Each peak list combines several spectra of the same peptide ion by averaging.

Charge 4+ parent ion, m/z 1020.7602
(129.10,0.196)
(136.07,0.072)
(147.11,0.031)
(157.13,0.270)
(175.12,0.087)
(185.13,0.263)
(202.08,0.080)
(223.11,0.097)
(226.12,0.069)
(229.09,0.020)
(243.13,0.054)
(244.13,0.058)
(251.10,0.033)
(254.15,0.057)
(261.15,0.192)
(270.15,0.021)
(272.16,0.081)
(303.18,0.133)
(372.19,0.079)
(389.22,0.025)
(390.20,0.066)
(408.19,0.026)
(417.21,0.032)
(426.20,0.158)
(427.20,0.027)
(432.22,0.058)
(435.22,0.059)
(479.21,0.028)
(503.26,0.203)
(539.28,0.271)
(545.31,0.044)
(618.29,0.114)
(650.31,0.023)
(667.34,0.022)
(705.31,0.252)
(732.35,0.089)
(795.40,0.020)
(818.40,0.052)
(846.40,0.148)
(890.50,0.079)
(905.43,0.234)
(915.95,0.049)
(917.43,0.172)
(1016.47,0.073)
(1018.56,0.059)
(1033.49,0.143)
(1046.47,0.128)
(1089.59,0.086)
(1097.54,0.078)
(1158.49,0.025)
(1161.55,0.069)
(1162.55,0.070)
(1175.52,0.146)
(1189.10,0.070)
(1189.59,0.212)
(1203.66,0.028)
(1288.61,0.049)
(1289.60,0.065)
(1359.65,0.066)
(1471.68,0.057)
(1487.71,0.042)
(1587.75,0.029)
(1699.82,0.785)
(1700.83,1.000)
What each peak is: {"129.10": "y1-H2O", "136.07": "Y immonium", "147.11": "y1", "244.13": "y2-NH3", "254.15": "LAS-H2O internal", "261.15": "y2", "272.16": "LAS internal", "372.19": "y3-H2O", "390.20": "y3", "435.22": "LASY internal", "479.21": "SYLD internal", "732.35": "y6", "846.40": "y7", "917.43": "y8", "1046.47": "y9", "1158.49": "y10-NH3", "1175.52": "y10", "1189.10": "y21^2", "1288.61": "y11", "1289.60": "y11 M+1", "1359.65": "y12", "1487.71": "y13"}
Hits:
- LTANEKSTMQELNSRLASYLDKVQALEEANNDLENK	highly likely
Modified residues: none
Elemental formula: C171H283N49O64S
Bond coverage: 12 of 35
Source protein: Keratin, type I cytoskeletal 9 (KRT9, P35527)
Species: Homo sapiens
Stretches of unproven order: L1-R15, L16-V23, N31-L33

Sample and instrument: The sample was taken from Homo sapiens. Fragmented using HCD.